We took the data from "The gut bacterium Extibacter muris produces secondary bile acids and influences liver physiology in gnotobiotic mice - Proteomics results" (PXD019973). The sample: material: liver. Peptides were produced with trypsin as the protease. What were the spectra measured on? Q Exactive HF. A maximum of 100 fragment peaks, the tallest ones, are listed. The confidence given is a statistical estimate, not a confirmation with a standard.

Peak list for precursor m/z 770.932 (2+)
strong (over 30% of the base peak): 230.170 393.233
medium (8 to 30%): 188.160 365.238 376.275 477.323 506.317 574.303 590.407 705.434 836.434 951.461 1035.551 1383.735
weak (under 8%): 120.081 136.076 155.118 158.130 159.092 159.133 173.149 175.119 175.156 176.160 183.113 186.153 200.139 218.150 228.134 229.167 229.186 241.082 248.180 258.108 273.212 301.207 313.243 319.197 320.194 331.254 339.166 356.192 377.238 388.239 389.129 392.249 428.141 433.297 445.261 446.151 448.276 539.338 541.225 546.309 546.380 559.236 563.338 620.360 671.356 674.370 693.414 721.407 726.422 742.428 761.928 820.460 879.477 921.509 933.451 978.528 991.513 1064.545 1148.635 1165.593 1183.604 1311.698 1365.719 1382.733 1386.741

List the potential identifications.
[TMT6plex]-YLGGTDDLTK[TMT6plex]
Est. probability: 99%
Competing matches: none

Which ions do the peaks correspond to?
136.076 -> Y immonium; 228.134 -> LGG internal; 230.170 -> tag ion; 365.238 -> a(1); 376.275 -> y(1); 389.129 -> GTDD internal; 393.233 -> b(1); 477.323 -> y(2); 506.317 -> b(2); 563.338 -> b(3); 590.407 -> y(3); 620.360 -> b(4); 693.414 -> a(5); 705.434 -> y(4); 721.407 -> b(5); 761.928 -> precursor-H2O^2; 820.460 -> y(5); 836.434 -> b(6); 921.509 -> y(6); 933.451 -> b(7)-H2O; 951.461 -> b(7); 978.528 -> y(7); 1035.551 -> y(8); 1064.545 -> b(8); 1148.635 -> y(9); 1165.593 -> b(9)